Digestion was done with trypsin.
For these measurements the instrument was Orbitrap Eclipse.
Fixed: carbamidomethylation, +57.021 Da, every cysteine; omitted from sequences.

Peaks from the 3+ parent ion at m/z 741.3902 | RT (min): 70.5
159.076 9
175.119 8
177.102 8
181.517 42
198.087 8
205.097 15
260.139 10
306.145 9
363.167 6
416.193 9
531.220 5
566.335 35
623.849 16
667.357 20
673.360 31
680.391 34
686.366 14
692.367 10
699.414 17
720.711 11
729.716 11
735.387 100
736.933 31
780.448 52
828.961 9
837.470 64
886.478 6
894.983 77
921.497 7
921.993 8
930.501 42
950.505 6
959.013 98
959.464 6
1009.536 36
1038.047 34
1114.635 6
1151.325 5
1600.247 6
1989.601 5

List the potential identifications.
FGTGADNSLLDYLRPNTVLR - 99%

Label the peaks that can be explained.
735.387 [precursor-H2O+++], 959.013 [y17++], 894.983 [y15++], 837.470 [y14++], 780.448 [y13++], 930.501 [y16++], 1009.536 [y18++], 566.335 [y9++], 1038.047 [y19++], 680.391 [y11++], 736.933 [y12++], 673.360 [y18+++], 699.414 [y6], 623.849 [y10++], 205.097 [b2], 692.367 [y19+++], 416.193 [b5-H2O], 159.076 [int(GT)], 306.145 [b3], 828.961 [y14-NH3++], 921.993 [y16-NH3++], 175.119 [y1], 177.102 [a2], 921.497 [y16-H2O++], 886.478 [y15-NH3++], 1114.635 [y9-NH3], 950.505 [y17-NH3++], 363.167 [b4], 531.220 [b6-H2O]